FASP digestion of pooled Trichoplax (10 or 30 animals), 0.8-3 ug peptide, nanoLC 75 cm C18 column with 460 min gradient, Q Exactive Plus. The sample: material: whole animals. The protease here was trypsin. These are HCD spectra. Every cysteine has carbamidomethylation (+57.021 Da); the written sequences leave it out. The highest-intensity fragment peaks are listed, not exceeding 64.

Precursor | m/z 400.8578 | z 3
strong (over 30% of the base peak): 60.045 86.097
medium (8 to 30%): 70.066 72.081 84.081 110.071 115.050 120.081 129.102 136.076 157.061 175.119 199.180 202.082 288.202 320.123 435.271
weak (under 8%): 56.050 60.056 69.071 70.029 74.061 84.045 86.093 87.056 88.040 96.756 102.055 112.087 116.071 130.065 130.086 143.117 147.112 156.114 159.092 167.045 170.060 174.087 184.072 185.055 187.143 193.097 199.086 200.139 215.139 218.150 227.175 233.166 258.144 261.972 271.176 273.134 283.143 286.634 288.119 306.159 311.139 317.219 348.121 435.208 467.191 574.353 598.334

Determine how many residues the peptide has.
Its length is 9 residues.

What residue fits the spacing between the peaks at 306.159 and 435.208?
A residue mass of 129.043, that of glutamate (E), matches the observed gap of 129.049.

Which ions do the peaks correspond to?
175.119 (y1), 306.159 (y2), 435.208 (y3), 286.634 (y4(2+)), 87.056 (a1), 273.134 (a2), 74.061 (Imm-T), 84.045 (Imm-E-18), 86.097 (Imm-L/I), 102.055 (Imm-E), 110.071 (Imm-H), 112.087 (Imm-R-17), 159.092 (Imm-W)

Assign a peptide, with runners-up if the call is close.
  NWLTNHEMR | 90%

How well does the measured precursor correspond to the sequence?
m/z calculated: 400.8575. Resulting error: +0.8 ppm.

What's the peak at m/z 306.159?
Ion y2 is the peak at m/z 306.159: the last 2 residues (MR), charge 1+.

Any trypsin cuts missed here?
None present.

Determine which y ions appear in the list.
y1, y2, y3 and y4.